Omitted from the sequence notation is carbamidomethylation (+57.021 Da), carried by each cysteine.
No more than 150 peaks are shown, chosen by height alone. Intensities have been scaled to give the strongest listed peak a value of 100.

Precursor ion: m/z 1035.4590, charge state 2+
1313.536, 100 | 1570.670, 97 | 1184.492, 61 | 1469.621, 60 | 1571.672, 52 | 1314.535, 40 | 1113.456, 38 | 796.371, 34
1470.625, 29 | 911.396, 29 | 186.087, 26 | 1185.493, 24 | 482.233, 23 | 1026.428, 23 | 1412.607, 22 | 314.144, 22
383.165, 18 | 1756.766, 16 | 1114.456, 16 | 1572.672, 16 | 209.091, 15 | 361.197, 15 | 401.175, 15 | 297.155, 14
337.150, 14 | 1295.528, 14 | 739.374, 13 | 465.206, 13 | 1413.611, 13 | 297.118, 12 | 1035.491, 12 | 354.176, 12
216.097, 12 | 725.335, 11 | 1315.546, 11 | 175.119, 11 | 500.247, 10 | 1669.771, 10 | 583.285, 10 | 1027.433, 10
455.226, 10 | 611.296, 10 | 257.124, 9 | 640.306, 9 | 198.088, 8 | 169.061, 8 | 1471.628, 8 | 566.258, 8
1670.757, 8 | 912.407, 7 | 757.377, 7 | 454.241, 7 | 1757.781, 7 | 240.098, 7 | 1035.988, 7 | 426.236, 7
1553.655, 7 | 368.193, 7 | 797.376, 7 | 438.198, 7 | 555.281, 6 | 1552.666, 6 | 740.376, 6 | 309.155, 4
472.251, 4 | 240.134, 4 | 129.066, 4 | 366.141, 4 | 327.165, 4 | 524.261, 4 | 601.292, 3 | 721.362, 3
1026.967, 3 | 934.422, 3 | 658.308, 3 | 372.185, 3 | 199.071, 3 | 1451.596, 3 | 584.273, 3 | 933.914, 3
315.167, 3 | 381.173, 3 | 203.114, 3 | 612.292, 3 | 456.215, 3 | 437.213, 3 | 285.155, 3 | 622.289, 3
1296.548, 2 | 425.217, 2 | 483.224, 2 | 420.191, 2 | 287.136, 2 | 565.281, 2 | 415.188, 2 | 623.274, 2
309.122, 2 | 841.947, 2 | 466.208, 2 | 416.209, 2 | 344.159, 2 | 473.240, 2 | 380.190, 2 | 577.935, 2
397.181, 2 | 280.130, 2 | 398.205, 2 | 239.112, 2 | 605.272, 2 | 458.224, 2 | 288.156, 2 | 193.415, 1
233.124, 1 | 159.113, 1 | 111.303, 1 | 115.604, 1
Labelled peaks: b2-NH3 at 169.061 | y1 at 175.119 | b2 at 186.087 | int. QS-H2O at 198.088 | int. QS at 216.097 | int. QQ at 257.124 | int. SVT at 288.156 | b3-NH3 at 297.118 | int. QSV-H2O at 297.155 | b3 at 314.144 | int. QSV at 315.167 | y2 at 361.197 | b4-H2O at 383.165 | b4 at 401.175 | a5 at 472.251 | b5-H2O at 482.233 | b5-NH3 at 483.224 | b5 at 500.247 | y3 at 524.261 | b6-H2O at 583.285 | b6-NH3 at 584.273 | b6 at 601.292 | y4 at 611.296 | b7-H2O at 640.306 | b7 at 658.308 | y5 at 725.335 | b8-H2O at 739.374 | b8-H2O iso1 at 740.376 | b8 at 757.377 | y6 at 796.371 | y6 iso1 at 797.376 | y7 at 911.396 | y7 iso1 at 912.407 | y17-H2O++ at 933.914 | y17-H2O++ iso1 at 934.422 | y8 at 1026.428 | y8 iso1 at 1027.433 | y9 at 1113.456 | y9 iso1 at 1114.456 | y10 at 1184.492 | y10 iso1 at 1185.493 | y11-H2O at 1295.528 | y11 at 1313.536 | y11 iso1 at 1314.535 | y11 iso2 at 1315.546 | y12 at 1412.607 | y12 iso1 at 1413.611 | y13-H2O at 1451.596 | y13 at 1469.621 | y13 iso1 at 1470.625 | y13 iso2 at 1471.628 | y14-H2O at 1552.666 | y14-NH3 at 1553.655 | y14 at 1570.670 | y14 iso1 at 1571.672 | y14 iso2 at 1572.672 | y16 at 1756.766 | y16 iso1 at 1757.781
Rank 1: GQQSVTGVEASDDANSYWR (confidence 99%)
Modified residues: none
Molecular formula: C86H128N26O34
Precursor mass error: -2.5 ppm
Intensity explained: 81%
Cleavages seen: 17 of 18
Protein match: Stromal cell-derived factor 2-like protein 1 (SDF2L1, Q9HCN8)
Precursor neutral mass: 2068.903 Da

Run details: The sample material stems from Homo sapiens. The fragmentation method was HCD.